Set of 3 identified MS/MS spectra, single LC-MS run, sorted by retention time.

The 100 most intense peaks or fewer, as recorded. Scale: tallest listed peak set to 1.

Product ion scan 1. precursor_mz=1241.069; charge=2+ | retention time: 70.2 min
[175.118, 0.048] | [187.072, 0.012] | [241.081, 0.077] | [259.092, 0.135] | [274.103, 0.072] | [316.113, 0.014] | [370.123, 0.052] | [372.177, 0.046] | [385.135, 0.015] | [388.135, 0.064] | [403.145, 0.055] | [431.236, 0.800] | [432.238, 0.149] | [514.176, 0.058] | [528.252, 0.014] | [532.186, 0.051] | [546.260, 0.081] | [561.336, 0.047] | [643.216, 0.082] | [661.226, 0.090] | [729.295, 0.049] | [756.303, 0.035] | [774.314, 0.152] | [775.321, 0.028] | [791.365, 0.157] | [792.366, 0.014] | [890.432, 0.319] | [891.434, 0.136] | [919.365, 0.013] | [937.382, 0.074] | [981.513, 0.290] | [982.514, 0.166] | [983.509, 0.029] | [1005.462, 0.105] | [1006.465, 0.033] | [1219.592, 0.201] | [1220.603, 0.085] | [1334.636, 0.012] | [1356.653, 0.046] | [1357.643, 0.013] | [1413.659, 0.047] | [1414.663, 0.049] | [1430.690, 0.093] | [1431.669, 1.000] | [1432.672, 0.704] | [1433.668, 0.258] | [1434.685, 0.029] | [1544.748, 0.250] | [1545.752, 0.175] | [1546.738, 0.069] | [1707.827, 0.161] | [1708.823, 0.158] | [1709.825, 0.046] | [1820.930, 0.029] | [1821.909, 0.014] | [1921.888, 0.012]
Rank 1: SGEEEELYLPDTIDVGTSN(+0.98)QQR
Match confidence: probable, 90%
Fragment matches: y1 = 175.118; internal-GE = 187.072; internal-EE-H2O = 241.081; internal-EE = 259.092; b3 = 274.103; internal-GEE = 316.113; internal-EEE-H2O = 370.123; internal-EEL = 372.177; b4-H2O = 385.135; internal-EEE = 388.135; b4 = 403.145; y3 = 431.236; y3 M+1 = 432.238; b5-H2O = 514.176; y4-H2O = 528.252; b5 = 532.186; y4 = 546.260; b6-H2O = 643.216; b6 = 661.226; b7-H2O = 756.303; b7 = 774.314; b7 M+1 = 775.321; y7 = 791.365; y7 M+1 = 792.366; y8 = 890.432; y8 M+1 = 891.434; b8-H2O = 919.365; b8 = 937.382; y9 = 1005.462; y9 M+1 = 1006.465; y11 = 1219.592; y11 M+1 = 1220.603; y12 = 1334.636; y13-H2O = 1413.659; y13-NH3 = 1414.663; y13 = 1431.669; y13 M+1 = 1432.672; y13 M+2 = 1433.668; y14 = 1544.748; y14 M+1 = 1545.752; y15 = 1707.827; y15 M+1 = 1708.823; y15 M+2 = 1709.825; y16 = 1820.930

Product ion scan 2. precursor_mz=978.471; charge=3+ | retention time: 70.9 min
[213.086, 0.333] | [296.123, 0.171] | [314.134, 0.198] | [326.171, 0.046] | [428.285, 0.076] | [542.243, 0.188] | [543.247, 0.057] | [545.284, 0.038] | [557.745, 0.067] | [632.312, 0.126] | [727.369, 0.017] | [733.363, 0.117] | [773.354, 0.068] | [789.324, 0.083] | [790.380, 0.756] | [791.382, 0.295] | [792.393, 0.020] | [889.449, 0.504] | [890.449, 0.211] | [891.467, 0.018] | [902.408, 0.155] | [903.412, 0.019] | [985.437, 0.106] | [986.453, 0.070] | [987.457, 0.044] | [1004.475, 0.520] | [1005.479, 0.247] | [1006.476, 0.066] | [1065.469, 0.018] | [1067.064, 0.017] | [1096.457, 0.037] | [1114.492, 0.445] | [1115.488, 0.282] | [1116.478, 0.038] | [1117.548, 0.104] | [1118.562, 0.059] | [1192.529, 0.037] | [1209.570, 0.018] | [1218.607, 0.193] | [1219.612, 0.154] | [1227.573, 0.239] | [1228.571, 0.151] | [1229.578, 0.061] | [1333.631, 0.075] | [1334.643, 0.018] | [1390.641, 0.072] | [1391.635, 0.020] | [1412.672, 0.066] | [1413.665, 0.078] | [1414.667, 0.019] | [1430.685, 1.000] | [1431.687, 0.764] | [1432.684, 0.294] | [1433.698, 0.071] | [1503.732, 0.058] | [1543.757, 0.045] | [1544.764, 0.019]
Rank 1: (+26.02)-DALKSGEEEELYLPDTIDVGTSNQQR
Match confidence: probable, 85%
Fragment matches: b2 = 213.086; internal-PDT-H2O = 296.123; internal-PDT = 314.134; b3 = 326.171; internal-PDTID = 542.243; internal-PDTID M+1 = 543.247; y4 = 545.284; b10 2+ = 557.745; y5 = 632.312; b7 = 727.369; y6 = 733.363; y7-NH3 = 773.354; y7 = 790.380; y7 M+1 = 791.382; y8 = 889.449; y8 M+1 = 890.449; b9 = 985.437; y9-H2O = 986.453; y9-H2O M+1 = 987.457; y9 = 1004.475; y9 M+1 = 1005.479; y9 M+2 = 1006.476; b10 = 1114.492; b10 M+1 = 1115.488; y10 = 1117.548; b11-H2O = 1209.570; y11 = 1218.607; y11 M+1 = 1219.612; b11 = 1227.573; b11 M+1 = 1228.571; b11 M+2 = 1229.578; y12 = 1333.631; y12 M+1 = 1334.643; b12 = 1390.641; b12 M+1 = 1391.635; y13-H2O = 1412.672; y13-NH3 = 1413.665; y13-NH3 M+1 = 1414.667; y13 = 1430.685; y13 M+1 = 1431.687; y13 M+2 = 1432.684; y13 M+3 = 1433.698; b13 = 1503.732; y14 = 1543.757; y14 M+1 = 1544.764

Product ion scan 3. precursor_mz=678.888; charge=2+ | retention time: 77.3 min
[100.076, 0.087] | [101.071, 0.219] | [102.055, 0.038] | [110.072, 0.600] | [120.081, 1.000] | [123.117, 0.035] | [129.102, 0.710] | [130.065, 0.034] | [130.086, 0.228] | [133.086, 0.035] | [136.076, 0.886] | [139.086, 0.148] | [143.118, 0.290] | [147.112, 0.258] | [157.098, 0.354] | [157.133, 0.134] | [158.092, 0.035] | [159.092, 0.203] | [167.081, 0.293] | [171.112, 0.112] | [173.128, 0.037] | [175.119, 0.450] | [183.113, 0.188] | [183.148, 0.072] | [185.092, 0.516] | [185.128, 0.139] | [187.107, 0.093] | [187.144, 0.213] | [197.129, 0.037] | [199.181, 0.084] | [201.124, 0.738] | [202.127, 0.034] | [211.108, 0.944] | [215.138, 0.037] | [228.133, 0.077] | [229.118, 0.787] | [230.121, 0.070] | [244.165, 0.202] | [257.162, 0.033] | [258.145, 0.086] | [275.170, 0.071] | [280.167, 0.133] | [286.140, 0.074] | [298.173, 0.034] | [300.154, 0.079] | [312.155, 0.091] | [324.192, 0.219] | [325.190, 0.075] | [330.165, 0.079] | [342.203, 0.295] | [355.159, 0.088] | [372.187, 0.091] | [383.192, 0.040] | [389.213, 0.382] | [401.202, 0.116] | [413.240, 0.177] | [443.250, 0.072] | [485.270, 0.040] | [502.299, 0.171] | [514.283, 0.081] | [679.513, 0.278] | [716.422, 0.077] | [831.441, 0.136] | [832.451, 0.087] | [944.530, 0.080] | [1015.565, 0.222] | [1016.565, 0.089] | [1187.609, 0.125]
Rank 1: (+26.02)-TTIAIDTILNQK
Match confidence: probable, 90%
Fragment matches: a1 = 100.076; Imm-Q = 101.071; y1-H2O = 129.102; y1-NH3 = 130.086; y1 = 147.112; a2 = 201.124; a2 M+1 = 202.127; b2-H2O = 211.108; b2 = 229.118; b2 M+1 = 230.121; y2-H2O = 257.162; y2-NH3 = 258.145; y2 = 275.170; internal-AID = 300.154; internal-IDT-H2O = 312.155; b3-H2O = 324.192; internal-IDT = 330.165; b3 = 342.203; y3-NH3 = 372.187; y3 = 389.213; internal-AIDT = 401.202; b4 = 413.240; internal-IDTI = 443.250; y4-NH3 = 485.270; y4 = 502.299; y6 = 716.422; y7 = 831.441; y7 M+1 = 832.451; y8 = 944.530; y9 = 1015.565; y9 M+1 = 1016.565

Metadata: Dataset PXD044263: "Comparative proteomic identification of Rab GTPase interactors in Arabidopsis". The sample originates from Arabidopsis thaliana. Liquid-grown seedling roots treated with NAA; DTSSP crosslinking, microsome solubilisation in CHAPS, anti-GFP magnetic bead co-IP; short SDS-PAGE, in-gel trypsin digestion; C18 nanoLC 60 min gradient, Q Exactive HF, top-12 HCD. Protein digestion was performed with trypsin.